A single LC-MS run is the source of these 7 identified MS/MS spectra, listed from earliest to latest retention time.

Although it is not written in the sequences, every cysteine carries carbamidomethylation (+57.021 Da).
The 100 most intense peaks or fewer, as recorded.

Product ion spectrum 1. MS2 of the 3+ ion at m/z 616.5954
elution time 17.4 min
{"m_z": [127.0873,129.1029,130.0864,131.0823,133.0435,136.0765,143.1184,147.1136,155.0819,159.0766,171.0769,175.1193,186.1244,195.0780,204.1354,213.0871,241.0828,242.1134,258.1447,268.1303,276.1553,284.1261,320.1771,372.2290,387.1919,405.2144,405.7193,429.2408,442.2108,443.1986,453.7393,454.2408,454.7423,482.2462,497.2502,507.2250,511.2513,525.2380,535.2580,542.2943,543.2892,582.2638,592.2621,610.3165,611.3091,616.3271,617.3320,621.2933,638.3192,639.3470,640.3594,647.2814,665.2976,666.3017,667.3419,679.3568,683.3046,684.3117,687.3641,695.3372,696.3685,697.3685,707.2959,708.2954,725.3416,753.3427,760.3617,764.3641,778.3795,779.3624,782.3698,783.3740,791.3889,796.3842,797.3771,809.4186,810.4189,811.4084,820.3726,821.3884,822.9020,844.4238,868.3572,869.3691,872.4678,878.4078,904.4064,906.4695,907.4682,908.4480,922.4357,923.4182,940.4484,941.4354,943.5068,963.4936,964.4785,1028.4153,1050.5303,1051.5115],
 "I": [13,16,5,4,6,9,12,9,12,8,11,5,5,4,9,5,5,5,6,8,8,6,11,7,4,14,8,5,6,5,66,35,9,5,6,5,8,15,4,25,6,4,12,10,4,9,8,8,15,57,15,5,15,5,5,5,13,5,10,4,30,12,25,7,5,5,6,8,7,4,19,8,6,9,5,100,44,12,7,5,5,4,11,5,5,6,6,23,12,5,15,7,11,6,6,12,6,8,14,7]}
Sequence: LCNHLDDCLDNSDEK, 90%
Elemental formula: C72H114N22O31S2; Calculated monoisotopic mass: 1846.7462 Da; Protein: Low-density lipoprotein receptor-related protein 2 (LRP2, P98164); Precursor neutral mass: 1846.764 Da
Assigned peaks: 129.1029 = y1-H2O, 130.0864 = y1-NH3, 133.0435 = C(cam) immonium, 147.1136 = y1, 258.1447 = y2-H2O, 276.1553 = y2, 507.2250 = b4-H2O, 592.2621 = y5, 610.3165 = a5, 621.2933 = b5-NH3, 638.3192 = b5, 707.2959 = y6, 708.2954 = y6+i, 725.3416 = a6, 753.3427 = b6, 820.3726 = y7, 868.3572 = b7, 1028.4153 = b8

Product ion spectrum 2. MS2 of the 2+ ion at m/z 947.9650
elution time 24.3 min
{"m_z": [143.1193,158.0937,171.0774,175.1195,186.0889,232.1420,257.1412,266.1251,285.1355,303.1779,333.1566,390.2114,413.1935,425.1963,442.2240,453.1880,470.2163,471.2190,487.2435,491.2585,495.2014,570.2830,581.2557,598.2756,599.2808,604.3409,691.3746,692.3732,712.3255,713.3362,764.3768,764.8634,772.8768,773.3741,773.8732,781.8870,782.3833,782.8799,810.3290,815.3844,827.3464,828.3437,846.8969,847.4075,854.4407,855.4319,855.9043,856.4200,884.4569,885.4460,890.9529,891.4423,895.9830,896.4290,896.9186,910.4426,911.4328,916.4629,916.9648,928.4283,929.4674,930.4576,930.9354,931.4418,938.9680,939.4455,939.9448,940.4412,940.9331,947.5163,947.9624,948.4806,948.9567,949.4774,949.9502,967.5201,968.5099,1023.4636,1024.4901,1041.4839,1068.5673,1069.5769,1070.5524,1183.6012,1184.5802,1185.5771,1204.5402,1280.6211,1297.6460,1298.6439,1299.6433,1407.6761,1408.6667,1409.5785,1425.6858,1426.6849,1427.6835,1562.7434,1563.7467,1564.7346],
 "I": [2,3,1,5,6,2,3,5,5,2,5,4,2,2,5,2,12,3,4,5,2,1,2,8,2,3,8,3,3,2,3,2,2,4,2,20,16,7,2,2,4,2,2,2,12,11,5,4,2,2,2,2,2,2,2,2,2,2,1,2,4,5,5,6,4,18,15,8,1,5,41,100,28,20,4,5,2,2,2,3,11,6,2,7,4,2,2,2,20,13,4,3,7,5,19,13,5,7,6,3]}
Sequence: NAFHQNDTIYSLTSAGR, 99%
Elemental formula: C81H123N25O28; Calculated monoisotopic mass: 1893.8969 Da; Protein: Cytochrome P450 4A11 (CYP4A11, Q02928); Precursor neutral mass: 1893.915 Da
Assigned peaks: 158.0937 = a2, 175.1195 = y1, 186.0889 = b2, 232.1420 = y2, 257.1412 = FH-CO internal, 266.1251 = HQ internal, 285.1355 = FH internal, 303.1779 = y3, 333.1566 = b3, 390.2114 = y4, 413.1935 = FHQ internal, 442.2240 = a4, 453.1880 = b4-NH3, 470.2163 = b4, 471.2190 = b4+i, 491.2585 = y5, 570.2830 = a5, 581.2557 = b5-NH3, 598.2756 = b5, 599.2808 = b5+i, 604.3409 = y6, 691.3746 = y7, 692.3732 = y7+i, 712.3255 = b6, 772.8768 = y14-H2O²⁺, 773.3741 = y14-NH3²⁺, 773.8732 = y14-NH3²⁺+i, 781.8870 = y14²⁺, 782.3833 = y14²⁺+i, 782.8799 = y14²⁺+2i, 810.3290 = b7-NH3, 827.3464 = b7, 828.3437 = b7+i, 846.8969 = y15-NH3²⁺, 854.4407 = y8, 855.4319 = y15²⁺, 938.9680 = parent-H2O²⁺, 939.4455 = parent-NH3²⁺, 939.9448 = parent-NH3²⁺+i, 940.4412 = parent-NH3²⁺+2i, 947.9624 = parent²⁺, 967.5201 = y9, 1023.4636 = b9-H2O, 1041.4839 = b9, 1068.5673 = y10, 1069.5769 = y10+i, 1183.6012 = y11, 1204.5402 = b10, 1280.6211 = y12-NH3, 1297.6460 = y12, 1298.6439 = y12+i, 1299.6433 = y12+2i, 1407.6761 = y13-H2O, 1408.6667 = y13-NH3, 1425.6858 = y13, 1426.6849 = y13+i, 1427.6835 = y13+2i, 1562.7434 = y14, 1563.7467 = y14+i

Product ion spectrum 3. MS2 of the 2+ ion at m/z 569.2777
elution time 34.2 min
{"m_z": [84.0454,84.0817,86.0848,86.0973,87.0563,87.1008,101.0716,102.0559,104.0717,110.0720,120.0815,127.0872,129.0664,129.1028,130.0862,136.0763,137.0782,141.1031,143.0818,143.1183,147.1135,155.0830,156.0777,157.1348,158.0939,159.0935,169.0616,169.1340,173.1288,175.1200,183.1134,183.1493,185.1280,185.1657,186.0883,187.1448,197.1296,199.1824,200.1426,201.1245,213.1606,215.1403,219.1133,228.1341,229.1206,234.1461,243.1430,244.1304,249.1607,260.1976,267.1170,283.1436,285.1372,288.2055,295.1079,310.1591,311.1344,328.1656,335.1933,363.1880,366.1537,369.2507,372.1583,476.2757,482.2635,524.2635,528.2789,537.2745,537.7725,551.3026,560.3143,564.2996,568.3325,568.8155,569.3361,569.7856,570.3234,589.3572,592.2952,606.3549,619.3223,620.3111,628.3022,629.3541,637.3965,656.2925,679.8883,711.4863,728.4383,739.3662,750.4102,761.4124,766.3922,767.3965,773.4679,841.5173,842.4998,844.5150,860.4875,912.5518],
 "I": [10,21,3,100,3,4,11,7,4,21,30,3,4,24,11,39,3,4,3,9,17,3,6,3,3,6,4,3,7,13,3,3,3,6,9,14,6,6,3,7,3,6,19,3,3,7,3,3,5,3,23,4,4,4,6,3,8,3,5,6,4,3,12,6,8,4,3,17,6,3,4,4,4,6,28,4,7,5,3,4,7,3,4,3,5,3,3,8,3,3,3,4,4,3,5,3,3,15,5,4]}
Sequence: [Gln->pyro-Glu]-QLM[Oxidation]FHFTSK, 99%
Elemental formula: C53H76N12O14S; Calculated monoisotopic mass: 1136.5325 Da; Protein: Cytochrome c oxidase subunit 3 (MT-CO3, P00414); Precursor neutral mass: 1136.541 Da
Assigned peaks: 84.0454 = a1, 84.0817 = K-NH3 immonium, 86.0973 = L/I immonium, 87.1008 = L/I immonium+i, 101.0716 = Q immonium, 110.0720 = H immonium, 120.0815 = F immonium, 129.1028 = y1-H2O, 130.0862 = y1-NH3, 147.1135 = y1, 197.1296 = a2, 234.1461 = y2, 335.1933 = y3, 372.1583 = b3, 482.2635 = y4, 537.2745 = parent-CH4SO²⁺, 537.7725 = parent-CH4SO²⁺+i, 619.3223 = y5, 656.2925 = b5, 766.3922 = y6, 767.3965 = y6+i
Further peaks fit a co-eluting peptide: YMAAIILSEK (2+), giving 363.1880 = y3, 476.2757 = y4, 589.3572 = y5, 844.5150 = y8

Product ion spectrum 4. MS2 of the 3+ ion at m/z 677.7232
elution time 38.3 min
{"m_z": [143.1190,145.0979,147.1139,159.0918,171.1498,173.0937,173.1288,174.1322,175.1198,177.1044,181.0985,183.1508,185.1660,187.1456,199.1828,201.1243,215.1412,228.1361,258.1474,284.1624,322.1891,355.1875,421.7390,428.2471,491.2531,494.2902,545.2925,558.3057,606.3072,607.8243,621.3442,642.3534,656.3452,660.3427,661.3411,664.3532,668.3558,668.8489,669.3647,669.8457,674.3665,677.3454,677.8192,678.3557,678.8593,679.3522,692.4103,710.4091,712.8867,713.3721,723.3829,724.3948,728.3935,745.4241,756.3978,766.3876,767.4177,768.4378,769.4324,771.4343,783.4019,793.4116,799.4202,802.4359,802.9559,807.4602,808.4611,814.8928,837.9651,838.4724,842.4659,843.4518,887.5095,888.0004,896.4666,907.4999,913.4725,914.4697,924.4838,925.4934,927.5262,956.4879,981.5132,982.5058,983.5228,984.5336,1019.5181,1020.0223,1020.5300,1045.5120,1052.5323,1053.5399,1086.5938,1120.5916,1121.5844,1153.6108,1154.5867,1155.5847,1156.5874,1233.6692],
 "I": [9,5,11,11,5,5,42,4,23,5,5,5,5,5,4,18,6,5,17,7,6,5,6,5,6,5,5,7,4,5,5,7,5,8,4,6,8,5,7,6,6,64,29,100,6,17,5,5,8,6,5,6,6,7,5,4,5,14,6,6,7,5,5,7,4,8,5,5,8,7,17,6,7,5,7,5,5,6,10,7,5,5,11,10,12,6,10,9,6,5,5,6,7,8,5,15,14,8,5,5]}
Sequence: SAVVAASVILHSQPLSPAQR, 90%
Elemental formula: C89H151N27O27; Calculated monoisotopic mass: 2030.1273 Da; Protein: UDP-glucuronosyltransferase 3A1 (UGT3A1, Q6NUS8); Precursor neutral mass: 2030.148 Da
Assigned peaks: 175.1198 = y1, 258.1474 = b3, 428.2471 = b5, 558.3057 = y5, 768.4378 = y7, 802.4359 = y15²⁺, 837.9651 = y16²⁺, 838.4724 = y16²⁺+i, 887.5095 = y17²⁺, 983.5228 = y9, 984.5336 = y9+i, 1120.5916 = y10, 1233.6692 = y11

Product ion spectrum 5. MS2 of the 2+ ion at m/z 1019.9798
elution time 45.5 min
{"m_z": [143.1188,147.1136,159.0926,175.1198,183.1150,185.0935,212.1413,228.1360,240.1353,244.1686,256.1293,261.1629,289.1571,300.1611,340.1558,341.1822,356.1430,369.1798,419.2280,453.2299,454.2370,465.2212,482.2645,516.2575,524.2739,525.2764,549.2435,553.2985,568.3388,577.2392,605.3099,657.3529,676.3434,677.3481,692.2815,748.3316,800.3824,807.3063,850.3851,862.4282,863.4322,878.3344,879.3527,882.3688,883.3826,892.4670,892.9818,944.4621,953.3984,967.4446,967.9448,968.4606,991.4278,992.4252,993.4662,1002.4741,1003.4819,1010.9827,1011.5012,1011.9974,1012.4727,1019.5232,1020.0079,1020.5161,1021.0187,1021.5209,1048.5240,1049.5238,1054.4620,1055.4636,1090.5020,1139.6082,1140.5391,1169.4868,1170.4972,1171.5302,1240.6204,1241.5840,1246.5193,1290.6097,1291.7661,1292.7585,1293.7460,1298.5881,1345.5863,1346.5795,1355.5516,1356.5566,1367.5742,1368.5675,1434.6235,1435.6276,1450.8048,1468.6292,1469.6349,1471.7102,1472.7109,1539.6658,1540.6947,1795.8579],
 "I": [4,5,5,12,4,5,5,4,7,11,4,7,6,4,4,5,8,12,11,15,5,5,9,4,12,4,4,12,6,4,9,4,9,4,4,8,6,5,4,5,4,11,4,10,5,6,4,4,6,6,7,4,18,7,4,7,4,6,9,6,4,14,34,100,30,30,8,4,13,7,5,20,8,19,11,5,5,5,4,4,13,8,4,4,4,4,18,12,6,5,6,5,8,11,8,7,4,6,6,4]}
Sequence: [Gln->pyro-Glu]-QEQAHDDAIWSVAWGTNK, 99%
Elemental formula: C90H127N25O30; Calculated monoisotopic mass: 2037.9181 Da; Protein: Superkiller complex protein 8 (SKIC8, Q9GZS3); Precursor neutral mass: 2037.945 Da
Assigned peaks: 147.1136 = y1, 159.0926 = W immonium, 419.2280 = y4, 516.2575 = y9-NH3²⁺, 549.2435 = a5, 577.2392 = b5, 605.3099 = y5, 676.3434 = y6, 677.3481 = y6+i, 800.3824 = y14²⁺, 807.3063 = b7, 862.4282 = y8, 863.4322 = y8+i, 878.3344 = b8, 991.4278 = b9, 992.4252 = b9+i, 1010.9827 = parent-H2O²⁺, 1048.5240 = y9, 1049.5238 = y9+i, 1246.5193 = b11-H2O, 1345.5863 = b12-H2O, 1346.5795 = b12-H2O+i, 1434.6235 = b13, 1435.6276 = b13+i

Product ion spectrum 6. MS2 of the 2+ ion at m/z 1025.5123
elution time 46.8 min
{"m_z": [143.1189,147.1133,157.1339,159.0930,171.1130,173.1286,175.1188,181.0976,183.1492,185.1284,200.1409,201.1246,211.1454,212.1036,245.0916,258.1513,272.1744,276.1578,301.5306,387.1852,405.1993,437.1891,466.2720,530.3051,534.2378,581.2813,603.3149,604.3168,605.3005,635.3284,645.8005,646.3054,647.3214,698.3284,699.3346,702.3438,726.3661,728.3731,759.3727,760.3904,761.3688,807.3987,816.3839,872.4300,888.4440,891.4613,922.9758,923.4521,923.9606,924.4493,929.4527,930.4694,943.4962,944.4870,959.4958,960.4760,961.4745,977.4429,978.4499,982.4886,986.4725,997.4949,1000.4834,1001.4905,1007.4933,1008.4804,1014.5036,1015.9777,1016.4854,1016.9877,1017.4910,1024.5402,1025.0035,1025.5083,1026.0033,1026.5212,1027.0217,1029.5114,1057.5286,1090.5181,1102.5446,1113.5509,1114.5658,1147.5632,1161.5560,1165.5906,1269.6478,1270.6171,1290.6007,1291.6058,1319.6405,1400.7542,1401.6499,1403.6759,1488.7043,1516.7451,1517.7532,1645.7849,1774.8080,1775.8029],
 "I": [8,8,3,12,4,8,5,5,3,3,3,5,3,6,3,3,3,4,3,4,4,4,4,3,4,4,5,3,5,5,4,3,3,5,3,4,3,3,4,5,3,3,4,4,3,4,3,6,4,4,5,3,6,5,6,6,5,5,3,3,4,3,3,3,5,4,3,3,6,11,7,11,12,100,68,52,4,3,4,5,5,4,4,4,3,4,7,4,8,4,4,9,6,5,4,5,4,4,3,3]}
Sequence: RFEETGQELAELLEEEK, 99%
Elemental formula: C88H140N22O34; Calculated monoisotopic mass: 2048.9902 Da; Protein: ADP-ribosylation factor-like protein 3 (ARL3, P36405); Precursor neutral mass: 2049.010 Da
Assigned peaks: 147.1133 = y1, 276.1578 = y2, 387.1852 = y3-H2O, 405.1993 = y3, 534.2378 = y4, 581.2813 = b10²⁺, 645.8005 = b11²⁺, 646.3054 = b11²⁺+i, 647.3214 = y5, 702.3438 = b12²⁺, 872.4300 = y7-NH3, 960.4760 = y8, 961.4745 = y8+i, 977.4429 = b8, 978.4499 = b8+i, 1016.4854 = parent-H2O²⁺, 1016.9877 = parent-NH3²⁺, 1017.4910 = parent-NH3²⁺+i, 1025.5083 = parent²⁺, 1026.0033 = parent²⁺+i, 1090.5181 = b9, 1161.5560 = b10, 1290.6007 = b11, 1291.6058 = b11+i, 1403.6759 = b12, 1516.7451 = b13, 1517.7532 = b13+i, 1645.7849 = b14

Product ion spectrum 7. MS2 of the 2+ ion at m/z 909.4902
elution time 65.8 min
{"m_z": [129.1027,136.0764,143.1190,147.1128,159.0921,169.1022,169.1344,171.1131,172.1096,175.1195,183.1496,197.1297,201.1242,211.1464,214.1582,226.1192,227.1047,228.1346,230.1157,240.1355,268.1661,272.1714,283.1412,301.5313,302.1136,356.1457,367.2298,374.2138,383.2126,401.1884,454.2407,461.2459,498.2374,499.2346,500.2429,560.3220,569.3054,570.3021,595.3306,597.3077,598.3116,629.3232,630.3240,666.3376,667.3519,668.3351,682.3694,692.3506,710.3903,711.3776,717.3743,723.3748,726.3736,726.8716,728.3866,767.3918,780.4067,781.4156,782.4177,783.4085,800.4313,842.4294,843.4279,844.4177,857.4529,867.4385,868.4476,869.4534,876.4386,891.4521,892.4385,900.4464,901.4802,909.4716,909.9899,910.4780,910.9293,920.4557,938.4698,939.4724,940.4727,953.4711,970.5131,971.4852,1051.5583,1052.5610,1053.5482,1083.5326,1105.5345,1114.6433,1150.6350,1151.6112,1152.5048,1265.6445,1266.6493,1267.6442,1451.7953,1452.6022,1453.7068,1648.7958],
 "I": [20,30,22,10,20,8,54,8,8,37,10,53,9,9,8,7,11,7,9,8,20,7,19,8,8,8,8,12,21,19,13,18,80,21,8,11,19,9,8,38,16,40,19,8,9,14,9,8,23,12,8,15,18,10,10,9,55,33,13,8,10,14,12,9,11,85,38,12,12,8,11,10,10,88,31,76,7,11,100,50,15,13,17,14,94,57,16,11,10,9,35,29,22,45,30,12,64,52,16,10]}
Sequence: AVPVWDVLASGYVSGAAR, 99%
Elemental formula: C83H128N22O24; Calculated monoisotopic mass: 1816.9472 Da; Protein: Epiplakin (EPPK1, P58107); Precursor neutral mass: 1816.966 Da
Assigned peaks: 136.0764 = Y immonium, 143.1190 = a2, 159.0921 = W immonium, 171.1131 = b2, 175.1195 = y1, 268.1661 = b3, 367.2298 = b4, 374.2138 = y4, 461.2459 = y5, 498.2374 = PVWD internal, 560.3220 = y6, 597.3077 = PVWDV internal, 598.3116 = PVWDV internal+i, 668.3351 = b6, 710.3903 = PVWDVL internal, 717.3743 = y14-H2O²⁺, 723.3748 = y7, 726.3736 = y14²⁺, 726.8716 = y14²⁺+i, 767.3918 = y15-NH3²⁺, 780.4067 = y8, 781.4156 = y8+i, 782.4177 = y8+2i, 867.4385 = y9, 868.4476 = y9+i, 869.4534 = y9+2i, 920.4557 = y10-H2O, 938.4698 = y10, 939.4724 = y10+i, 940.4727 = y10+2i, 1051.5583 = y11, 1052.5610 = y11+i, 1150.6350 = y12, 1265.6445 = y13, 1266.6493 = y13+i, 1267.6442 = y13+2i

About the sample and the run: The sample originates from Homo sapiens. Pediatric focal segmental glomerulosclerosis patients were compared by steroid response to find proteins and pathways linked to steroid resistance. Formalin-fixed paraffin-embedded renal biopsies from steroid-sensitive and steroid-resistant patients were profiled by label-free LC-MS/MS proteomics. Sample conditions: material: kidney biopsy, formalin-fixed paraffin-embedded; clinical group: focal segmental glomerulosclerosis (children). Peptides were generated by digestion with trypsin. MS instrument: Q Exactive HF | fragmentation: HCD.